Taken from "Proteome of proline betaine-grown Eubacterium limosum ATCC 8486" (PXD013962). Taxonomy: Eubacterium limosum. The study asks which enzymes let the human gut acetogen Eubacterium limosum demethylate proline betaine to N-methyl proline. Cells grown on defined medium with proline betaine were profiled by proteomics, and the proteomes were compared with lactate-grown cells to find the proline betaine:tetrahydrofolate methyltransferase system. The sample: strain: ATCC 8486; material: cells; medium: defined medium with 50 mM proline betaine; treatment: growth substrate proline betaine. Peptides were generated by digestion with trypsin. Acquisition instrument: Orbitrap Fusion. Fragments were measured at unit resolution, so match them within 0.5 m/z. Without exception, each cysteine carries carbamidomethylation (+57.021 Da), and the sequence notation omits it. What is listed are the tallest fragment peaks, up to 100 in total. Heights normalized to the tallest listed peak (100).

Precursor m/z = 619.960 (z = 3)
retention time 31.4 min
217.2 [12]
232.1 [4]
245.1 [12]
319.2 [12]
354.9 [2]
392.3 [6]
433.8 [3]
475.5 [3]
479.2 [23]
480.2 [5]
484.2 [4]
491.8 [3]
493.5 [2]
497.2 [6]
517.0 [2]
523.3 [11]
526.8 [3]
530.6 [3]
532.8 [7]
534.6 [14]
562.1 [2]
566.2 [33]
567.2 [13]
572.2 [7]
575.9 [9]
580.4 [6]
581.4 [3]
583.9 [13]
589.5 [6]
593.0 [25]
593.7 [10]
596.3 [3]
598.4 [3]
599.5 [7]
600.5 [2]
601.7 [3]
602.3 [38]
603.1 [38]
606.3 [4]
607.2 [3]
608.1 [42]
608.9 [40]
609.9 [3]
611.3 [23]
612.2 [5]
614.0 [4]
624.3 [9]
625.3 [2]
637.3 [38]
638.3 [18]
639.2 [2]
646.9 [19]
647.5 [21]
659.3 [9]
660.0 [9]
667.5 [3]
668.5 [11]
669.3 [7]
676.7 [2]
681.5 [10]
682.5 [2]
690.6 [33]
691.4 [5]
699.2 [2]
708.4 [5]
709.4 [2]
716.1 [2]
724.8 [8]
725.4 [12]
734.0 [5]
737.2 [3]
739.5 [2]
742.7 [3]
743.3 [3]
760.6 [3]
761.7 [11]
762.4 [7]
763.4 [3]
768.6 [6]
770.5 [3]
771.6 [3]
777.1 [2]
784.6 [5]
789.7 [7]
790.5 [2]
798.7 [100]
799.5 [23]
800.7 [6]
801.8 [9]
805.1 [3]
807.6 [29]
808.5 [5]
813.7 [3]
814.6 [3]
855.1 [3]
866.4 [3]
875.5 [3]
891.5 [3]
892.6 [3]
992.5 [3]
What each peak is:
- 232.1: y2+
- 319.2: y3+
- 479.2: y4+
- 566.2: y5+
- 637.3: y6+
- 708.4: y7+
- 866.4: y9+
- 484.2: y10++
- 668.5: y14++
- 807.6: y16++
- 245.1: b2+
- 523.3: b4+
- 624.3: b5+
- 891.5: b8+
- 992.5: b9+
- 575.9: b11++
- 611.3: b12++
- 646.9: b13++
- 690.6: b14++
- 659.3: y14-H2O++
- 606.3: b5-H2O+
- 602.3: b12-H2O++
- 761.7: b15-H2O++
- 217.2: a2+
- 681.5: b14-H2O++ or b6+
- 480.2: y4+ isotope
- 567.2: y5+ isotope
- 625.3: b5+ isotope
- 638.3: y6+ isotope
- 709.4: y7+ isotope
Sequences that fit:
  MIFMTGPLTGTAASCSGR | very strong
Mods: only the fixed ones
Explained intensity: 42%
Cleavages seen: 11 of 17